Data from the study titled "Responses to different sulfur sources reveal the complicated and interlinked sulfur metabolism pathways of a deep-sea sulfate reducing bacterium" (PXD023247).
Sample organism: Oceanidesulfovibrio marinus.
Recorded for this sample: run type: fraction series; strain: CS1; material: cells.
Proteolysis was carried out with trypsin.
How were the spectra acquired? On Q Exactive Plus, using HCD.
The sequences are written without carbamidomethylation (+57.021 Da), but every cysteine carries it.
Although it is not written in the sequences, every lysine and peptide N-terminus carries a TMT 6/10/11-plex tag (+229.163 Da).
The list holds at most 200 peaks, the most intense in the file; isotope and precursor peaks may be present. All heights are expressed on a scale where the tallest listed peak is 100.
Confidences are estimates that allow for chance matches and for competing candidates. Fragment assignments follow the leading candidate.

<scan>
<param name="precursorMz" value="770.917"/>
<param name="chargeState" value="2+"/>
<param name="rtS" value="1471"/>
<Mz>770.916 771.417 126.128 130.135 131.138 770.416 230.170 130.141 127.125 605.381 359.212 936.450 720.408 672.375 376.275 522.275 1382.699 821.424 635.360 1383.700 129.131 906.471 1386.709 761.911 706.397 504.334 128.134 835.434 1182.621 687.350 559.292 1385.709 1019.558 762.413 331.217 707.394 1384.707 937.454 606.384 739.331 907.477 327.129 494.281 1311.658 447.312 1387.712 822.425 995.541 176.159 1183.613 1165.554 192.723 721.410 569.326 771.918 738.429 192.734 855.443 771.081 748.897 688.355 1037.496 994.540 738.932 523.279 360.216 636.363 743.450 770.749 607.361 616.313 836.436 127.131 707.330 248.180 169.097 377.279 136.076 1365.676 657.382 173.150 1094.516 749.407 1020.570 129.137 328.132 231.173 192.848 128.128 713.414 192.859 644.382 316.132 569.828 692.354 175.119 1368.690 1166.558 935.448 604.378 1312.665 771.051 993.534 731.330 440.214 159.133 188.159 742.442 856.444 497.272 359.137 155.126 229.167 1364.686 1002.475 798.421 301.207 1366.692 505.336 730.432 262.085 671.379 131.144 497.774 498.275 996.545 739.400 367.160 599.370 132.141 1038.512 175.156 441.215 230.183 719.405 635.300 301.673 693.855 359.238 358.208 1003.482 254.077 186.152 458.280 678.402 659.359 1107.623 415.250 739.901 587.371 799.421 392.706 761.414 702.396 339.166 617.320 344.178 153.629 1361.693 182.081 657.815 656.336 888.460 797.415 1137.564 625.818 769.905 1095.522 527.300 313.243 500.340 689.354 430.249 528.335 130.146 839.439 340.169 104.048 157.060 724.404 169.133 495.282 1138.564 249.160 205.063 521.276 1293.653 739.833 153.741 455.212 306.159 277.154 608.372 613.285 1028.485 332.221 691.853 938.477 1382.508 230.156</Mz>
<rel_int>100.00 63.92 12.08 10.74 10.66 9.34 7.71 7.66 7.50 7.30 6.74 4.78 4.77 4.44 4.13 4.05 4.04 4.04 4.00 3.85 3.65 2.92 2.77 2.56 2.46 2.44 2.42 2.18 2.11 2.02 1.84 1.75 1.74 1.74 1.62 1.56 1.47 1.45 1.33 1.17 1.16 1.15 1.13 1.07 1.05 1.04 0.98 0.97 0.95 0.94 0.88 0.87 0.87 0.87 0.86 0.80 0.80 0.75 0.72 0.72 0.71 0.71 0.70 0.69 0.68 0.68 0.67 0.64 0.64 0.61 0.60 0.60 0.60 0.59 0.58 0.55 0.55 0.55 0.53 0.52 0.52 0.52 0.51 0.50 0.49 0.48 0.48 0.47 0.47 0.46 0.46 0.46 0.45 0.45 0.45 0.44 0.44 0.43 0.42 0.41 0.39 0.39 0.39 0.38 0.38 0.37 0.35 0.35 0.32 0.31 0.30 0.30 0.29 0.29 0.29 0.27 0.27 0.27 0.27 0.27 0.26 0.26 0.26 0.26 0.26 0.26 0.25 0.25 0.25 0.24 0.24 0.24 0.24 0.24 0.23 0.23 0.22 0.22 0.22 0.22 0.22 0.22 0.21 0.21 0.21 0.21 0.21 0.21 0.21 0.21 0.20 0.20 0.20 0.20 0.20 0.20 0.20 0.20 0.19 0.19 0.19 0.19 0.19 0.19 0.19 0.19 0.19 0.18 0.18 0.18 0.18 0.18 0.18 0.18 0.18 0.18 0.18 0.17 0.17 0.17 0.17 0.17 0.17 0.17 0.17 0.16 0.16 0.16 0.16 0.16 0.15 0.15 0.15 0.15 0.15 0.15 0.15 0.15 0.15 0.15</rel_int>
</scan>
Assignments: 376.275 y_1 +K, 447.312 y_2 +A, 504.334 y_3 +G, 605.381 y_4 +T, 720.408 y_5 +D, 835.434 y_6 +D, 906.471 y_7 +A, 1019.558 y_8 +L, 1182.621 y_9 +Y, 359.212 b_1 +E, 522.275 b_2 +Y, 635.360 b_3 +L, 706.397 b_4 +A, 821.424 b_5 +D, 936.450 b_6 +D, 1037.496 b_7 +T, 1094.516 b_8 +G, 1165.554 b_9 +A, 587.371 y_4-H2O, 702.396 y_5-H2O, 888.460 y_7-H2O, 331.217 a_1, 494.281 a_2, 607.361 a_3, 678.402 a_4, 1137.564 a_9, 761.911 parent-H2O++, 770.916 parent++, 249.160 int(YL-CO), 277.154 int(YL), 136.076 imm. Y, 230.170 whole tag, 126.128 reporter, 127.125 reporter, 127.131 reporter, 128.128 reporter, 128.134 reporter, 129.131 reporter, 129.137 reporter, 130.135 reporter, 130.141 reporter, 130.146 reporter, 131.138 reporter, 131.144 reporter, 132.141 reporter 13C, 231.173 whole tag 13C, 332.221 a_1 13C, 360.216 b_1 13C, 377.279 y_1 13C, 495.282 a_2 13C, 505.336 y_3 13C, 523.279 b_2 13C, 606.384 y_4 13C, 636.363 b_3 13C, 707.394 b_4 13C, 721.410 y_5 13C, 762.413 parent-H2O++ 13C, 771.417 parent++ 13C, 771.918 parent++ 13C2, 822.425 b_5 13C, 836.436 y_6 13C, 907.477 y_7 13C, 937.454 b_6 13C, 1095.522 b_8 13C, 1138.564 a_9 13C, 1166.558 b_9 13C
Potential peptides:
1) EYLADDTGAK (prob. 0.99)
Calculated monoisotopic mass: 1539.8186 Da | Share of listed intensity explained: 80% | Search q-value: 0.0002 | Organism: Oceanidesulfovibrio marinus | Measured neutral mass: 1539.819 Da